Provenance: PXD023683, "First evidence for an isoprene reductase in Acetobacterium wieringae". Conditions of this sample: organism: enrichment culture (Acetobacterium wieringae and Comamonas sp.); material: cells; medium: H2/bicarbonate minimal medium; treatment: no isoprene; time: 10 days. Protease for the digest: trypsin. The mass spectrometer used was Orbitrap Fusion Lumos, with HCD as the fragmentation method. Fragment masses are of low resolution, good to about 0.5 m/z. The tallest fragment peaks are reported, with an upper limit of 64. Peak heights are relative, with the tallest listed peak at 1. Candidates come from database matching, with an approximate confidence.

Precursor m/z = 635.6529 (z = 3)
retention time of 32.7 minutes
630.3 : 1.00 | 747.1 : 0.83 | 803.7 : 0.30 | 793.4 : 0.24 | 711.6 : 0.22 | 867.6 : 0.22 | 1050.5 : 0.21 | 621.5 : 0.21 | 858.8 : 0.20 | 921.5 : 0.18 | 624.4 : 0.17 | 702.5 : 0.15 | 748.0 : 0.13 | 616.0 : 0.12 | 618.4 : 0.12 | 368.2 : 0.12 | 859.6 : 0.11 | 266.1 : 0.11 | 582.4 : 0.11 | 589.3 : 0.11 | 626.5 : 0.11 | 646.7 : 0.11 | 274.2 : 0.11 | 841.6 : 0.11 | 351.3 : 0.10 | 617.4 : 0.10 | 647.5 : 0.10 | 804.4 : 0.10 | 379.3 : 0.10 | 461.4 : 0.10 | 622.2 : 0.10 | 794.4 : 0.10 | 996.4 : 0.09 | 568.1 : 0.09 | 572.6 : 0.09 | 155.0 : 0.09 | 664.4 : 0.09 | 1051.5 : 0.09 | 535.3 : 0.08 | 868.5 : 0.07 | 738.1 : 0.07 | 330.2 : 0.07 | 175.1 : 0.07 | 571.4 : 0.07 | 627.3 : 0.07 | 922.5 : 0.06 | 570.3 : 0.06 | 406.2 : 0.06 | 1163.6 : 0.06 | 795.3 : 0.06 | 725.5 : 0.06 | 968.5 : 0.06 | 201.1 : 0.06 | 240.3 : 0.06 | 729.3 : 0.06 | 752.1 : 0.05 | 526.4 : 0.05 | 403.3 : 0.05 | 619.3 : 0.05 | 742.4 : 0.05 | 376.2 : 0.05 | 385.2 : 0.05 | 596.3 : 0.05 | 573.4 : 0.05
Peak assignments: {"630.3": "y10^2", "747.1": "b7", "803.7": "y13^2", "867.6": "y7", "621.5": "y10-H2O^2", "618.4": "a6", "274.2": "y2", "868.5": "y7 isotope", "738.1": "y12^2", "175.1": "y1", "526.4": "y4", "403.3": "a4"}
Peptide: ADLMKSTYQELVDHVR
Confidence: moderate
Measured neutral mass: 1903.937 Da